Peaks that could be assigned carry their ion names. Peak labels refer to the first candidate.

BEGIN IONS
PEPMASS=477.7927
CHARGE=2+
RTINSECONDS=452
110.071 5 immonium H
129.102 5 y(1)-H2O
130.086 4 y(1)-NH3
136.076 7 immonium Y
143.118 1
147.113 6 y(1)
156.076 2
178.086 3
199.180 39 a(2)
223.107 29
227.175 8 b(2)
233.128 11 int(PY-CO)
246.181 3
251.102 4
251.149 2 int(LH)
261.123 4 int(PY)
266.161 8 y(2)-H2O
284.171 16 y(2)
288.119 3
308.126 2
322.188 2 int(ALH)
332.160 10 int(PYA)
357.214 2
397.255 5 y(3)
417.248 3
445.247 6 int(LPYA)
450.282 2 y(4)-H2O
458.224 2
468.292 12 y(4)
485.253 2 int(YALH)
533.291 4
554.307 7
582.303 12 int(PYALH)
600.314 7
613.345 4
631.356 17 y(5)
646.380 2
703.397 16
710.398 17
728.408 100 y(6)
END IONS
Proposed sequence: LLPYALHK (confidence 0.99)
Mods: none; Chemical formula: C47H75N11O10; Calculated mass: 953.5698 Da; Explained intensity: 72%; Cleavages seen: 6 of 7

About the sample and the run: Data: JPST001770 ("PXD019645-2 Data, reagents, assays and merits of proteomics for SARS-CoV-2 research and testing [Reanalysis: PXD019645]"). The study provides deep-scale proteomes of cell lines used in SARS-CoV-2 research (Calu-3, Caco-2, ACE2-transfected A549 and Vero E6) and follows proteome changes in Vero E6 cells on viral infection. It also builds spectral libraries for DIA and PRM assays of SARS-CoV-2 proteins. Proteins were cut into peptides with trypsin. MS instrument: Orbitrap Fusion Lumos.